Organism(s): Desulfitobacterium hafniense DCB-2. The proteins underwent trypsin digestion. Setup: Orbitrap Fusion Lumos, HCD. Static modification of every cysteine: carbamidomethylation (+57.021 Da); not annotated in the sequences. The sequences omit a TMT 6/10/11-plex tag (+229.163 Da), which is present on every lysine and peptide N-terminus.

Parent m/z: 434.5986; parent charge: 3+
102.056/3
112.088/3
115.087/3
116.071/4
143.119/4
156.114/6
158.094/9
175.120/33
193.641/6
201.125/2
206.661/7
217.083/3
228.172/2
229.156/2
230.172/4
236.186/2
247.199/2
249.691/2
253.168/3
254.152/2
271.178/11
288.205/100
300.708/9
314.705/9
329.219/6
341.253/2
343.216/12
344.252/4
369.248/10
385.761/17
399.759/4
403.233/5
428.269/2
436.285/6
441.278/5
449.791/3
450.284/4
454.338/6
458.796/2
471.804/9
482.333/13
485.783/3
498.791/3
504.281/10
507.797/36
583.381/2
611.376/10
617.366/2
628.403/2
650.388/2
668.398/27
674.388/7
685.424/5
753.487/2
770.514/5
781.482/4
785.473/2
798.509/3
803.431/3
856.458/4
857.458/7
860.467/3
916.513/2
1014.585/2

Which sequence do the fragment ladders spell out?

At charge 3+, a precursor m/z of 434.5986 gives a neutral mass of 1300.774 Da.

Series: y; read from: C-terminus; start: water plus a proton (19.018):
y1 175.120: +156.102 = R
y2 288.205: +113.085 = L/I
y3 403.233: +115.028 = D
y4 504.281: +101.048 = T
y5 617.366: +113.085 = L/I
y6 674.388: +57.022 = G
y7 803.431: +129.043 = E
y8 916.513: +113.082 = L/I
Final y -> MH+: 385.27 = R with the terminal +229.16

We read the b series from the N-terminus, starting from a proton (1.007):
b(n) 628.403: +627.396 = unidentified residues
b(n) 685.424: +57.021 = G
b(n) 798.509: +113.085 = L/I
b(n) 1014.585: +216.076 = a gap (could be D + T, or E + S, in either order)
Last b -> MH+ - H2O (whole peptide): 269.19 = a gap (could be L/I + R, in either order)

So the match is RIEGITDLR, and its mass works out to 1300.767 Da. Caveat: nothing in these steps tells L from I.

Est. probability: 0.99
Explained peaks: 175.120 is y1; 288.205 is y2; 403.233 is y3; 504.281 is y4; 617.366 is y5; 674.388 is y6; 803.431 is y7; 916.513 is y8; 193.641 is b1++; 628.403 is b3; 314.705 is b3++; 685.424 is b4; 343.216 is b4++; 798.509 is b5; 399.759 is b5++; 450.284 is b6++; 1014.585 is b7; 507.797 is b7++; 158.094 is y1-NH3; 271.178 is y2-NH3; 482.333 is b2-NH3; 611.376 is b3-NH3; 668.398 is b4-NH3; 781.482 is b5-NH3; 441.278 is b6-H2O++; 498.791 is b7-H2O++; 770.514 is a5; 217.083 is internal TD; 102.056 is E immonium; 112.088 is R-NH3 immonium; 230.172 is cleaved tag